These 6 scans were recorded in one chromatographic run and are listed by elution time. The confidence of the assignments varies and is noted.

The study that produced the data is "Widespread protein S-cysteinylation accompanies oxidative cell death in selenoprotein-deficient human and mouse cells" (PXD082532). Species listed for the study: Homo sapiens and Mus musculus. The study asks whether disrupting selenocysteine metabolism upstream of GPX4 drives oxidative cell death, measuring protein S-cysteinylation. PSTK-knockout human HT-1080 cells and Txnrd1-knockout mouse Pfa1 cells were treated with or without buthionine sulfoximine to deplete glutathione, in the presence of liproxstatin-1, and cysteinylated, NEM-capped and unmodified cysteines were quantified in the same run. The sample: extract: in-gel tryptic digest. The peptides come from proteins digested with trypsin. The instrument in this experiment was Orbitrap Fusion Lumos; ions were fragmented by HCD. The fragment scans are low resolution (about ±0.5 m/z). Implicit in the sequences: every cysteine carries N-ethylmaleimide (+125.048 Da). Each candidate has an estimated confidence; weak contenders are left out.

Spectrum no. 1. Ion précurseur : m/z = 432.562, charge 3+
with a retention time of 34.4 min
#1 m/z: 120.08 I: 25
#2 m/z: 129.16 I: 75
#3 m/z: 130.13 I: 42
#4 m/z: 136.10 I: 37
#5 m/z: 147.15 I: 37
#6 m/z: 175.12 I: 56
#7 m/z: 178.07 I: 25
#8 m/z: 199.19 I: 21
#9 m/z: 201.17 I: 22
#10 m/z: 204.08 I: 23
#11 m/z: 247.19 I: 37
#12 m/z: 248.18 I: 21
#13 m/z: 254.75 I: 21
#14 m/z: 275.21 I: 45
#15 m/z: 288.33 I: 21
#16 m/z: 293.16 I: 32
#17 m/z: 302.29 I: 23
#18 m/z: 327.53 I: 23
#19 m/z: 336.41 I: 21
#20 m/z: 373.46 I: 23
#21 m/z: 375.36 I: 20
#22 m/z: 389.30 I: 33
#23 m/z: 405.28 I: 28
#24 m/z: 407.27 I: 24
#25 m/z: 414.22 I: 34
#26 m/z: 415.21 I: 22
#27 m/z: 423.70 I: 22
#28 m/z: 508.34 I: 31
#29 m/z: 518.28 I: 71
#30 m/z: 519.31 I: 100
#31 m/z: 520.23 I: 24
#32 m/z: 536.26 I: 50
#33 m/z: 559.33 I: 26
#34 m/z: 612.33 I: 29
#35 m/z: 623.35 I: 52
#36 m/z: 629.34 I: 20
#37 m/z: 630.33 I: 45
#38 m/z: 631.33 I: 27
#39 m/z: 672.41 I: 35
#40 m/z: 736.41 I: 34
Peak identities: 175.12: y1 +R, 288.33: y2 +L, 375.36: y3 +S, 519.31: y5 +SG, 293.16: b2 +[+42.0106]-LH, 147.15: b2²⁺, 407.27: b3 +N, 204.08: b3²⁺, 536.26: b4 +E, 389.30: b6²⁺ +LQ, 518.28: b4-H2O, 423.70: b7-H2O²⁺, 520.23: y5+i
Rank 1: [+42.0106]-LHNELQSGSLR
Posterior probability: 90%
Matched intensity: 38% | Species: Homo sapiens | Precursor neutral mass: 1294.664 Da

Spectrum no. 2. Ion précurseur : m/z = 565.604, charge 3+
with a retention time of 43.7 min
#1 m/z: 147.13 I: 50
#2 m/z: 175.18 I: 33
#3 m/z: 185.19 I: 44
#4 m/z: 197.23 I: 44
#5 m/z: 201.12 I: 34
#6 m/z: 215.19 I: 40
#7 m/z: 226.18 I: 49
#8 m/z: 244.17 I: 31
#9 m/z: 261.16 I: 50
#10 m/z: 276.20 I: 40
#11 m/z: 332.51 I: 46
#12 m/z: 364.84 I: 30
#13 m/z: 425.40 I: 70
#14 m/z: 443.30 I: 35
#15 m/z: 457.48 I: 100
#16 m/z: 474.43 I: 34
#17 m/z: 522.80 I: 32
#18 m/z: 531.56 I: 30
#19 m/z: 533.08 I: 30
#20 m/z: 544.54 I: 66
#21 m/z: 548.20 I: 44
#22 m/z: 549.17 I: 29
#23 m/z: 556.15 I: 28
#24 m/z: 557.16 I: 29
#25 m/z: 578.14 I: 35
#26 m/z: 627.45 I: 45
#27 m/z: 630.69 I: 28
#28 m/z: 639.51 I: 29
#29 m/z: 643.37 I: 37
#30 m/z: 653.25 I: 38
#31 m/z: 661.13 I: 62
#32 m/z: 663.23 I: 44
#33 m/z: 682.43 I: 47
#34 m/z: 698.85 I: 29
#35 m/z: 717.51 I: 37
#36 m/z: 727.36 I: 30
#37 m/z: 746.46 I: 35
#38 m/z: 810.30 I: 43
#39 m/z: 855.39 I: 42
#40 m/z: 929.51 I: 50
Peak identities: 147.13: y1 +K, 261.16: y2 +N, 548.20: y5 +GTE, 663.23: y6 +D, 810.30: y7 +M[+15.9949], 643.37: b5, 443.30: b7²⁺ +IE, 653.25: b11²⁺
Rank 1: [+42.0106]-IDKLMIEM[+15.9949]DGTENK
Posterior probability: 70%
Precursor neutral mass: 1693.790 Da

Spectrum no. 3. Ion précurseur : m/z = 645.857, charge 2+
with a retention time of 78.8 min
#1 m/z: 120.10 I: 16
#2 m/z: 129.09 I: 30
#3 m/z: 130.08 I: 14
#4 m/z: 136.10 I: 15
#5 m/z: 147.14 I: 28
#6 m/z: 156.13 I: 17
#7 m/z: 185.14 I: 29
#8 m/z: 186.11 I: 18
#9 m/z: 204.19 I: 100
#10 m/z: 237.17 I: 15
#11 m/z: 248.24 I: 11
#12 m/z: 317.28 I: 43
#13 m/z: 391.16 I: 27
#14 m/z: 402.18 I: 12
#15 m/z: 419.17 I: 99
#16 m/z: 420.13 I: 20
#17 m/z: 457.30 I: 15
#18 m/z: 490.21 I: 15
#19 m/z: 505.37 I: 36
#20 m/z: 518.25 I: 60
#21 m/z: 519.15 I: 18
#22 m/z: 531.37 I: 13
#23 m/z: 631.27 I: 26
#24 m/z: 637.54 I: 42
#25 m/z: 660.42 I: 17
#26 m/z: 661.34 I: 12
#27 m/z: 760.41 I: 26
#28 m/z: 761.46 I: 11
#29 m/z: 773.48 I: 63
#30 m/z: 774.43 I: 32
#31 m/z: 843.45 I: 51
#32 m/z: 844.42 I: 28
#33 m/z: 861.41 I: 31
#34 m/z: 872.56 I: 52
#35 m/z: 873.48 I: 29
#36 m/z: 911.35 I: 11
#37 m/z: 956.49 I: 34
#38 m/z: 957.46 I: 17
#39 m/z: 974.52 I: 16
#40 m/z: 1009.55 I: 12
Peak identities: 147.14: y1 +K, 204.19: y2 +G, 419.17: y4 +NT, 490.21: y5 +A, 660.42: y7 +GI, 773.48: y8 +I, 518.25: b5, 631.27: b6 +I, 872.56: b9 +GIA, 129.09: y1-H2O, 402.18: y4-NH3, 420.13: y4+i, 519.15: b5+i, 774.43: y8+i, 873.48: b9+i
Rank 1: APVIDIGIANTGK plus a sodium ion in place of a proton (+21.982 Da), site not determined
Posterior probability: 90%
Species: Homo sapiens | Precursor neutral mass: 1289.699 Da

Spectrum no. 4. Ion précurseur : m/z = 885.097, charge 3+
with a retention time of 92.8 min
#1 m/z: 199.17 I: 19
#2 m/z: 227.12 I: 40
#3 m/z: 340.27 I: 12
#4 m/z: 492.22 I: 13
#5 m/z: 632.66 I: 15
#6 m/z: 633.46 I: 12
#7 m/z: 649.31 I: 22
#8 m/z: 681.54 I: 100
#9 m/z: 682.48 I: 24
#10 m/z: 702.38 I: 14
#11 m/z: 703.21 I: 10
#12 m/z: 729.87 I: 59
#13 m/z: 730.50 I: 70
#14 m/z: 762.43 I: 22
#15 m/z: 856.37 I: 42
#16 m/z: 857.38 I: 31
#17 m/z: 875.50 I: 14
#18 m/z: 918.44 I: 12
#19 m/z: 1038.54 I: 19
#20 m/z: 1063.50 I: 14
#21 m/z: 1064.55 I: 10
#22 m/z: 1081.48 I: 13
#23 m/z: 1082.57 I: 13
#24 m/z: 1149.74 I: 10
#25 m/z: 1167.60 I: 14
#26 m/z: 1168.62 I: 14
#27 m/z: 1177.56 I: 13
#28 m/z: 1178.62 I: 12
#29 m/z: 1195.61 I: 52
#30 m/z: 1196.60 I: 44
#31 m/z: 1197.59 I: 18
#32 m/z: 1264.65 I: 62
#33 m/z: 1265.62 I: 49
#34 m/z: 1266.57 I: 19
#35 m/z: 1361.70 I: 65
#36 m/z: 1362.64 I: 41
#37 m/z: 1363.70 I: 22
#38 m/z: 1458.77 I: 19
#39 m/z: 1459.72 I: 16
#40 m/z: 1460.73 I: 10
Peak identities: 649.31: y5, 762.43: y6 +L, 875.50: y7 +L, 1038.54: y8 +Y, 1167.60: y9 +E, 1264.65: y10 +P, 1361.70: y11 +P, 681.54: y11²⁺, 1458.77: y12 +P, 729.87: y12²⁺, 227.12: b2 +[+42.0106]-LA, 340.27: b3 +L, 702.38: b7, 918.44: b9 +ES, 1081.48: b10 +Y, 1195.61: b11 +N, 1063.50: b10-H2O, 1177.56: b11-H2O, 199.17: a2, 1064.55: b10-H2O+i, 1178.62: b11-H2O+i, 1196.60: b11+i, 1265.62: y10+i, 1362.64: y11+i, 1459.72: y12+i
Rank 1: [+42.0106]-LALPGHAESYNPPPEYLLSEEER
Posterior probability: 60%
Precursor neutral mass: 2652.269 Da

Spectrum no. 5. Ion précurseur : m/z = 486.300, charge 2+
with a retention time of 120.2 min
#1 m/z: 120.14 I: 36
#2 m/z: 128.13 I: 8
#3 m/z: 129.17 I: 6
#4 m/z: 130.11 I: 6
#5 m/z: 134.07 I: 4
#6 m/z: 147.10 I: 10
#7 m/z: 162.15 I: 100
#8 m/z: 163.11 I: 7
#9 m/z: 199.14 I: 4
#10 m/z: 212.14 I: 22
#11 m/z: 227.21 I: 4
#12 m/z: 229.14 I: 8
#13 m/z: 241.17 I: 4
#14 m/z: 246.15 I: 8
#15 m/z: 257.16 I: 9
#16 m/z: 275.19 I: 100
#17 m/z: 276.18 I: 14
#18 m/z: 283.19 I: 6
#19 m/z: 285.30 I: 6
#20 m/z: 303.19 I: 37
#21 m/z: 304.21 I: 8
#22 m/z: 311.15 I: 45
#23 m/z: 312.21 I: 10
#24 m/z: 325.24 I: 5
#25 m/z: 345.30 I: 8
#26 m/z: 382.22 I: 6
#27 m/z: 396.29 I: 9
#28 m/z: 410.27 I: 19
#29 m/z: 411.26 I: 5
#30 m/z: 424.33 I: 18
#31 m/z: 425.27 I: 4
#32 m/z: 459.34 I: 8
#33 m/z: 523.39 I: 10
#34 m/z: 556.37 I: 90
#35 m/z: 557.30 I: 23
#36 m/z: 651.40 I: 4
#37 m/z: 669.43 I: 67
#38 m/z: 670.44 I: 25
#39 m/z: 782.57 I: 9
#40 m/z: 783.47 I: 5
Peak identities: 147.10: y1 +K, 246.15: y2 +V, 345.30: y3 +V, 459.34: y4 +N, 556.37: y5 +P, 669.43: y6 +I, 782.57: y7 +I, 303.19: b2 +[+42.0106]-FI, 130.11: y1-NH3, 229.14: y2-NH3, 651.40: y6-H2O, 285.30: b2-H2O, 162.15: a1, 275.19: a2, 120.14: immonium F, 557.30: y5+i, 670.44: y6+i, 783.47: y7+i
Rank 1: [+42.0106]-FIIPNVVK
Posterior probability: 85%
Matched intensity: 71% | Species: Homo sapiens | Precursor neutral mass: 970.585 Da

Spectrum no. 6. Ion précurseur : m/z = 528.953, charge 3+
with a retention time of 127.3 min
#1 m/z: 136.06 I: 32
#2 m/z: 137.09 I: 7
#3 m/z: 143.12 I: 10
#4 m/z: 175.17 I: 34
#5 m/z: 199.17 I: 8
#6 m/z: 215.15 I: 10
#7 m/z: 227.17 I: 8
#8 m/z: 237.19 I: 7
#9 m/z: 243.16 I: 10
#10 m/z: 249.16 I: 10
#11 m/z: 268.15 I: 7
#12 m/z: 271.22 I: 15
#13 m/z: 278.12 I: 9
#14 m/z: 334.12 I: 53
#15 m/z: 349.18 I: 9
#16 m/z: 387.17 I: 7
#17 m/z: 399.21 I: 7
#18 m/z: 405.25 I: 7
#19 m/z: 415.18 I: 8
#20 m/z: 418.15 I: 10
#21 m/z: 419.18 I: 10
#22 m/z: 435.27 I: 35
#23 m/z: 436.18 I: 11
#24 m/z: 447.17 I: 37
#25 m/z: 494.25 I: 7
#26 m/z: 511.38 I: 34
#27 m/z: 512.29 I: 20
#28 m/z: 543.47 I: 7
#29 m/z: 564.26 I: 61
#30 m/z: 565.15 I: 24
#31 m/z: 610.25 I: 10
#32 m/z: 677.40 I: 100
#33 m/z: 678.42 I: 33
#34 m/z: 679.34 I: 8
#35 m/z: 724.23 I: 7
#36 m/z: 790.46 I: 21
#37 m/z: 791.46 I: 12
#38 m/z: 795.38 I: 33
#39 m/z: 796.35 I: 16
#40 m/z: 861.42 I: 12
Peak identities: 175.17: y1 +R, 435.27: y3 +FI, 564.26: y4 +E, 677.40: y5 +I, 790.46: y6 +L, 861.42: y7 +A, 334.12: b3 +[+42.0106]-GAY, 447.17: b4 +I, 610.25: b5 +Y, 724.23: b6 +N, 795.38: b7 +A, 511.38: b9²⁺ +LI, 271.22: y2-NH3, 418.15: y3-NH3, 143.12: a2, 419.18: a4, 136.06: immonium Y, 436.18: y3+i, 565.15: y4+i, 678.42: y5+i, 791.46: y6+i, 796.35: b7+i
Rank 1: [+42.0106]-GAYIYNALIEFIR
Posterior probability: 90%
Matched intensity: 80% | Species: Homo sapiens | Precursor neutral mass: 1583.837 Da